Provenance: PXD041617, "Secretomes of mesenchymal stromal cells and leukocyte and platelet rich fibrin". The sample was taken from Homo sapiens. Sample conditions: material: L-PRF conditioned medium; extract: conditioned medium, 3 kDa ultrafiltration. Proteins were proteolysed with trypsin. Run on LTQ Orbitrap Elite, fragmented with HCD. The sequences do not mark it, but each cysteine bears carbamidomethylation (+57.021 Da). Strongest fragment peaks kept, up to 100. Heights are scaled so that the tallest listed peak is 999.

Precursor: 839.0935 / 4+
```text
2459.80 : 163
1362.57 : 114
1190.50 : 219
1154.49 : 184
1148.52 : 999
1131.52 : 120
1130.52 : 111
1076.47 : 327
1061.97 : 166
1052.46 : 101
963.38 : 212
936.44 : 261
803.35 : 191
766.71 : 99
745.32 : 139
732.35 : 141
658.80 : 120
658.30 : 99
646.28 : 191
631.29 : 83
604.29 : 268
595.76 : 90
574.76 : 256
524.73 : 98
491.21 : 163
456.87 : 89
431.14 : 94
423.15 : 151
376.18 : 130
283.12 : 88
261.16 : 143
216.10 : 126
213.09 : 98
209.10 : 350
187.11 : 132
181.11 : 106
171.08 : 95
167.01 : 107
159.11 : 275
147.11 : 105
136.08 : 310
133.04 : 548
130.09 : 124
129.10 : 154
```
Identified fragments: 147.11 y1 +K, 261.16 y2 +N, 376.18 y3 +D, 491.21 y4 +D, 604.29 y5 +L, 732.35 y6 +Q, 936.44 y8 +GF, 1148.52 y10 +PD, 574.76 y10^2+, 187.11 b2 +SV, 631.29 b5 +CQR, 803.35 b7 +GD, 963.38 b8 +C, 1076.47 b9 +I, 1190.50 b10 +N, 595.76 b10^2+, 646.28 b11^2+ +T, 1362.57 b12 +A, 129.10 y1-H2O, 130.09 y1-NH3, 1130.52 y10-H2O, 1131.52 y10-NH3, 745.32 b14-NH3^2+, 159.11 a2, 213.09 internal PD, 216.10 internal NT, 133.04 imm C(cam), 136.08 imm Y
Ranking:
1) SVCQRGDCINTAGSYDCTCPDGFQLDDNK: secure
PTMs: only the fixed ones; Chemical formula: C133H205N41O53S4; Calculated mass: 3352.3489 Da; Share of listed intensity explained: 74%; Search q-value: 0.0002; Measured neutral mass: 3352.345 Da